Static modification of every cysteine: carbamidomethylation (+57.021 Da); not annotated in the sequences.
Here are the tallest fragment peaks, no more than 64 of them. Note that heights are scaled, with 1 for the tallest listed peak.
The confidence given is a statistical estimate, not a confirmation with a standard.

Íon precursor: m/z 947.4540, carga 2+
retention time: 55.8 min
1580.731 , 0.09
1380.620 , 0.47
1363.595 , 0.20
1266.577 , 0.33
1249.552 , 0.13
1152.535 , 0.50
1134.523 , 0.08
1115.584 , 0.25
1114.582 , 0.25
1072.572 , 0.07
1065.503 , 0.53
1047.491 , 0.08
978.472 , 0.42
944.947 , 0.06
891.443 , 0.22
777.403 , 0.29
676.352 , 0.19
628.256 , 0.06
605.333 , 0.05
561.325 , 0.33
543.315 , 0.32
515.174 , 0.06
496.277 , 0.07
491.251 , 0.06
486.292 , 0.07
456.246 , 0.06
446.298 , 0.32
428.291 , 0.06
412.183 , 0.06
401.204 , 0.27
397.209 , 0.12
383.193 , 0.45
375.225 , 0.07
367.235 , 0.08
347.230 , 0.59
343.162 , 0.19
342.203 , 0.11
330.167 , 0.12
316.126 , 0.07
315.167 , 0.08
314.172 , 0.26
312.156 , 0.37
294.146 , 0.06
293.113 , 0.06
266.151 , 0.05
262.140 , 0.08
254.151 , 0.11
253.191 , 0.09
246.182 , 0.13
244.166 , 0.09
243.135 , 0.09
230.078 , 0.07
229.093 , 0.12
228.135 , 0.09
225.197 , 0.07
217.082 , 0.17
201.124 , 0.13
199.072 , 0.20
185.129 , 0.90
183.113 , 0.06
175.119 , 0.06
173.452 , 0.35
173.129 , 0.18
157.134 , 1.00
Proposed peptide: AIESLNNSSSNTDDVTVK, probability 99%
Elemental formula: C76H128N22O34
Calculated mass: 1892.8963 Da
Mass error: -1.5 ppm
Share of listed intensity explained: 78%
Measured neutral mass: 1892.893 Da
Interpreted peaks:
1580.731 , 0.09 y15
1380.620 , 0.47 y13
1363.595 , 0.20 y13-NH3
1266.577 , 0.33 y12
1249.552 , 0.13 y12-NH3
1152.535 , 0.50 y11
1134.523 , 0.08 y11-H2O
1115.584 , 0.25 unknown
1114.582 , 0.25 unknown
1072.572 , 0.07 unknown
1065.503 , 0.53 y10
1047.491 , 0.08 y10-H2O
978.472 , 0.42 y9
944.947 , 0.06 unknown
891.443 , 0.22 y8
777.403 , 0.29 y7
676.352 , 0.19 y6
628.256 , 0.06 unknown
605.333 , 0.05 unknown
561.325 , 0.33 y5
543.315 , 0.32 y5-H2O
515.174 , 0.06 unknown
496.277 , 0.07 b5-H2O
491.251 , 0.06 unknown
486.292 , 0.07 unknown
456.246 , 0.06 unknown
446.298 , 0.32 y4
428.291 , 0.06 y4-H2O
412.183 , 0.06 unknown
401.204 , 0.27 b4
397.209 , 0.12 unknown
383.193 , 0.45 b4-H2O
375.225 , 0.07 unknown
367.235 , 0.08 unknown
347.230 , 0.59 y3
343.162 , 0.19 unknown
342.203 , 0.11 unknown
330.167 , 0.12 int IES
316.126 , 0.07 int NNS
315.167 , 0.08 int SLN
314.172 , 0.26 b3
312.156 , 0.37 int IES-H2O
294.146 , 0.06 unknown
293.113 , 0.06 unknown
266.151 , 0.05 unknown
262.140 , 0.08 unknown
254.151 , 0.11 unknown
253.191 , 0.09 unknown
246.182 , 0.13 y2
244.166 , 0.09 unknown
243.135 , 0.09 int IE
230.078 , 0.07 unknown
229.093 , 0.12 int NN
228.135 , 0.09 int LN
225.197 , 0.07 unknown
217.082 , 0.17 int ES
201.124 , 0.13 int SL
199.072 , 0.20 int ES-H2O
185.129 , 0.90 b2
183.113 , 0.06 int SL-H2O
175.119 , 0.06 unknown
173.452 , 0.35 unknown
173.129 , 0.18 int SL-CO
157.134 , 1.00 a2

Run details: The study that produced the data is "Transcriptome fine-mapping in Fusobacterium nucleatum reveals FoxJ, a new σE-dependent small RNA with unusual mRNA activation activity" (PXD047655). The biological material was derived from Fusobacterium nucleatum subsp. nucleatum ATCC 23726. The sample: strain: ATCC 23726; material: cells; genome: NZ_CP028109.1. For digestion, trypsin was used. Peptides were fragmented with HCD and the spectra were recorded on Orbitrap Fusion.